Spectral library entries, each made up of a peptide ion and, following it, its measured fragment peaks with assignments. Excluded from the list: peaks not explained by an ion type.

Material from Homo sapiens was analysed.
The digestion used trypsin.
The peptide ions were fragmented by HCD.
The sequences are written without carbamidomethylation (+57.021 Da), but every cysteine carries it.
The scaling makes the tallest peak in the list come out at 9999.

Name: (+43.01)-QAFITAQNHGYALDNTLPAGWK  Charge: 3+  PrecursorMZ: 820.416
101.072(1337) imm Q
110.072(1063) imm H
120.082(3750) imm F
129.067(1203) AG internal
129.103(1817) y1-H2O
130.087(1288) y1-NH3
136.077(1365) imm Y
144.078(2561) a1
147.114(2319) y1
157.135(2154) AL-CO internal
159.093(1099) imm W
169.099(633) PA internal
172.073(8554) b1
185.130(1573) AL internal
215.140(845) IT internal
226.084(2053) b2-NH3
226.119(1258) PAG internal
233.167(739) FI-CO internal
243.110(9999) b2
261.160(553) FI internal
333.194(987) y2
362.182(788) a3
373.152(2005) b3-NH3
390.178(2624) b3
390.218(918) y3
412.201(724) PAGW internal
461.254(611) y4
558.307(6884) y5
671.388(954) y6
886.479(970) y8
928.464(953) y17++
970.470(805) y18-NH3++
978.986(2396) y18++
1001.510(928) y9
1027.026(603) y19-NH3++
1035.532(1053) y19++
1036.034(1875) y19++ isotope
1144.588(686) y21++
1145.086(1500) y21++ isotope
1185.630(735) y11
1405.705(550) y13
Match confidence: very strong